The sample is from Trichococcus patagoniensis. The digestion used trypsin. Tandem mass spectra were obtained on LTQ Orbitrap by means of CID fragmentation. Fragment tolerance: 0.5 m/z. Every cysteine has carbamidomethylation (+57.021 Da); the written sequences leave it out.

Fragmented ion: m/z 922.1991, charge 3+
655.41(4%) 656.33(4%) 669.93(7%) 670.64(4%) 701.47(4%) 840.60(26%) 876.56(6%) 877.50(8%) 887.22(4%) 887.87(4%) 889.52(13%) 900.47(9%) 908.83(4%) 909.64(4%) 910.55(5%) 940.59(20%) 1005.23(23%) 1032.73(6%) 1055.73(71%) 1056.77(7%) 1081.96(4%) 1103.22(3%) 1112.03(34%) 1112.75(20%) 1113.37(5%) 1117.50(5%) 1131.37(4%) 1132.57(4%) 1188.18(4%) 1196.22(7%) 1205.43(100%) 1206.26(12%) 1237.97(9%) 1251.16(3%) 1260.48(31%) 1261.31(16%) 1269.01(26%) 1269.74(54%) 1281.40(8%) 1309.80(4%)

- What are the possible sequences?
  VKQWLTEQVQSVGLRPVDVVLVSGK - confident, 99%

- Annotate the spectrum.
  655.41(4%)[b5] 656.33(4%)[unknown] 669.93(7%)[y13(2+)] 670.64(4%)[unknown] 701.47(4%)[y7] 840.60(26%)[unknown] 876.56(6%)[y17(2+)] 877.50(8%)[unknown] 887.22(4%)[unknown] 887.87(4%)[unknown] 889.52(13%)[y24(3+)] 900.47(9%)[unknown] 908.83(4%)[unknown] 909.64(4%)[unknown] 910.55(5%)[unknown] 940.59(20%)[y18(2+)] 1005.23(23%)[y19(2+)] 1032.73(6%)[b18(2+)] 1055.73(71%)[y20(2+)] 1056.77(7%)[unknown] 1081.96(4%)[unknown] 1103.22(3%)[unknown] 1112.03(34%)[y21(2+)] 1112.75(20%)[unknown] 1113.37(5%)[unknown] 1117.50(5%)[unknown] 1131.37(4%)[unknown] 1132.57(4%)[unknown] 1188.18(4%)[b21(2+)] 1196.22(7%)[unknown] 1205.43(100%)[y22(2+)] 1206.26(12%)[unknown] 1237.97(9%)[b22(2+)] 1251.16(3%)[unknown] 1260.48(31%)[y23-18(2+)] 1261.31(16%)[unknown] 1269.01(26%)[y23(2+)] 1269.74(54%)[unknown] 1281.40(8%)[b23(2+)] 1309.80(4%)[unknown]

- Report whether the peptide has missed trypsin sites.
  Missed cleavage count: 1; located after K2.

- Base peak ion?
  The m/z 1205.43 peak is y22(2+), meaning the last 22 residues (WLTEQVQSVGLRPVDVVLVSGK), charge 2+.

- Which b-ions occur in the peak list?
  b5, b18, b21, b22 and b23.

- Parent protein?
  Uncharacterized protein (C8U37_10199, A0A2T5IR23), residues 127 to 151.